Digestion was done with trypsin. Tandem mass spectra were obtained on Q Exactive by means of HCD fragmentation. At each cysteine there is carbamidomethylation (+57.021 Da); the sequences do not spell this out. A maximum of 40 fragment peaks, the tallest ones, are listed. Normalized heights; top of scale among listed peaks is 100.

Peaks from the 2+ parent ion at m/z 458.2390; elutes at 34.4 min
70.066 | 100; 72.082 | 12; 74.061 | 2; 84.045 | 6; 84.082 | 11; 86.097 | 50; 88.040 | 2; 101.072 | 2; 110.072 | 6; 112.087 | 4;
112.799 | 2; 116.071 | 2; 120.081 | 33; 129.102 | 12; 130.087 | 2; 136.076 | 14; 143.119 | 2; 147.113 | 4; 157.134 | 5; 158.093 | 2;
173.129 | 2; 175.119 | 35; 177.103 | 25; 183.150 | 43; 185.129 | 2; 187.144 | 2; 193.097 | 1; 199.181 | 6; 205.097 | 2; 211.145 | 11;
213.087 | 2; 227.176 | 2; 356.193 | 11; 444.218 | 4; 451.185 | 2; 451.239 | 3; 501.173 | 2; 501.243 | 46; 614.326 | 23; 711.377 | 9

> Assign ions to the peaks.
70.066: Imm-P | 86.097: Imm-L/I | 501.243: y5 | 183.150: int. PL-CO | 175.119: y1 | 120.081: Imm-F | 177.103: a2 | 614.326: y6 | 211.145: int. PL | 356.193: y7++ | 711.377: y7 | 112.087: Imm-R-NH3 | 444.218: y4 | 158.093: y1-NH3 | 213.087: int. PD | 205.097: b2 | 88.040: Imm-D

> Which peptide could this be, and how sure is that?
GFPLGGPDR - 99%